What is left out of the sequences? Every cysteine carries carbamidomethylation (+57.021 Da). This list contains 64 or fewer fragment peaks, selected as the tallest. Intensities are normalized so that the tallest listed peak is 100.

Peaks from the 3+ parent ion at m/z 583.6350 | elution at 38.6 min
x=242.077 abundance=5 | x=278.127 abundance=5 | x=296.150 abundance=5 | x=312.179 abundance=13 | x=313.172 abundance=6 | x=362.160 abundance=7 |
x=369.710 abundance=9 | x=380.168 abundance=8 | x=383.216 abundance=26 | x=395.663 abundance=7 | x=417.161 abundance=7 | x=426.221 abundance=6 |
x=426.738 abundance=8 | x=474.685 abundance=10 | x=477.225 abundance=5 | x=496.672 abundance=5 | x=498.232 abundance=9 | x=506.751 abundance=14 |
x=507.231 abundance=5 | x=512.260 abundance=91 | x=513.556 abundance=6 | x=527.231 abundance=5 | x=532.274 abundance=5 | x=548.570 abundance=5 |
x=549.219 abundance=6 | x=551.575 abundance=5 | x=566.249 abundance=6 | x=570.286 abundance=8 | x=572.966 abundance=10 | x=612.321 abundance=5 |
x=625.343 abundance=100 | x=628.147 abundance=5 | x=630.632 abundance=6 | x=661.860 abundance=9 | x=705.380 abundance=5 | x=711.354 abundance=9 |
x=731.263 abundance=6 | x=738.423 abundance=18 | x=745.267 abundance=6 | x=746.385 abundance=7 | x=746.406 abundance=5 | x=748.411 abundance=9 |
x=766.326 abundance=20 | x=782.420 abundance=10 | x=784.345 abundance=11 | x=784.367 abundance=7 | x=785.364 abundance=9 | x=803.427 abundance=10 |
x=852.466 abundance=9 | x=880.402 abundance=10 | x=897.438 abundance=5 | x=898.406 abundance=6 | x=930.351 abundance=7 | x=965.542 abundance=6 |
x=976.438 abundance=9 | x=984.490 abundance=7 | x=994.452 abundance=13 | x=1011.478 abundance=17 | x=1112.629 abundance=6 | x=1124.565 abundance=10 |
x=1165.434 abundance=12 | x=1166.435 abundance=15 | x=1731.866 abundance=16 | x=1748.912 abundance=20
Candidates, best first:
1) WAGNHAFLNLLEAHR, probability 99%
Modifications: none
Molecular formula: C80H117N25O20
Intensity explained: 53%
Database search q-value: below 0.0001
Observed mass: 1747.883 Da
Order not fixed by the main ion series: W1-A2, G3-H5, H14-R15
Fragment assignments:
x=242.077 abundance=5 assignment=unassigned | x=278.127 abundance=5 assignment=unassigned | x=296.150 abundance=5 assignment=unassigned | x=312.179 abundance=13 assignment=y2 | x=313.172 abundance=6 assignment=y5 2+ | x=362.160 abundance=7 assignment=unassigned |
x=369.710 abundance=9 assignment=y6 2+ | x=380.168 abundance=8 assignment=internal-AGNH | x=383.216 abundance=26 assignment=y3 | x=395.663 abundance=7 assignment=unassigned | x=417.161 abundance=7 assignment=unassigned | x=426.221 abundance=6 assignment=unassigned |
x=426.738 abundance=8 assignment=y7 2+ | x=474.685 abundance=10 assignment=unassigned | x=477.225 abundance=5 assignment=unassigned | x=496.672 abundance=5 assignment=unassigned | x=498.232 abundance=9 assignment=unassigned | x=506.751 abundance=14 assignment=unassigned |
x=507.231 abundance=5 assignment=unassigned | x=512.260 abundance=91 assignment=y4 | x=513.556 abundance=6 assignment=unassigned | x=527.231 abundance=5 assignment=unassigned | x=532.274 abundance=5 assignment=unassigned | x=548.570 abundance=5 assignment=unassigned |
x=549.219 abundance=6 assignment=b5-NH3 | x=551.575 abundance=5 assignment=unassigned | x=566.249 abundance=6 assignment=b5 | x=570.286 abundance=8 assignment=unassigned | x=572.966 abundance=10 assignment=unassigned | x=612.321 abundance=5 assignment=unassigned |
x=625.343 abundance=100 assignment=y5 | x=628.147 abundance=5 assignment=unassigned | x=630.632 abundance=6 assignment=unassigned | x=661.860 abundance=9 assignment=unassigned | x=705.380 abundance=5 assignment=unassigned | x=711.354 abundance=9 assignment=unassigned |
x=731.263 abundance=6 assignment=unassigned | x=738.423 abundance=18 assignment=y6 | x=745.267 abundance=6 assignment=unassigned | x=746.385 abundance=7 assignment=y13 2+ | x=746.406 abundance=5 assignment=unassigned | x=748.411 abundance=9 assignment=unassigned |
x=766.326 abundance=20 assignment=unassigned | x=782.420 abundance=10 assignment=unassigned | x=784.345 abundance=11 assignment=b7 | x=784.367 abundance=7 assignment=unassigned | x=785.364 abundance=9 assignment=unassigned | x=803.427 abundance=10 assignment=unassigned |
x=852.466 abundance=9 assignment=y7 | x=880.402 abundance=10 assignment=b8-NH3 | x=897.438 abundance=5 assignment=b8 | x=898.406 abundance=6 assignment=unassigned | x=930.351 abundance=7 assignment=unassigned | x=965.542 abundance=6 assignment=y8 |
x=976.438 abundance=9 assignment=unassigned | x=984.490 abundance=7 assignment=unassigned | x=994.452 abundance=13 assignment=b9-NH3 | x=1011.478 abundance=17 assignment=b9 | x=1112.629 abundance=6 assignment=y9 | x=1124.565 abundance=10 assignment=b10 |
x=1165.434 abundance=12 assignment=unassigned | x=1166.435 abundance=15 assignment=unassigned | x=1731.866 abundance=16 assignment=unassigned | x=1748.912 abundance=20 assignment=unassigned

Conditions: Source species: Caulobacter vibrioides NA1000. The study examines how Caulobacter vibrioides delivers copper to its aa3-type and cbb3-type cytochrome c oxidases, including the roles of the FixI ATPase, the PccA chaperone, CtaG and the outer membrane receptor TccA. Label-free proteomics compared whole-cell proteomes of wild type and Cu-trafficking or oxidase mutants, and of cells grown aerobically or microaerobically in PYE medium. The protease here was trypsin. Acquired on timsTOF Pro.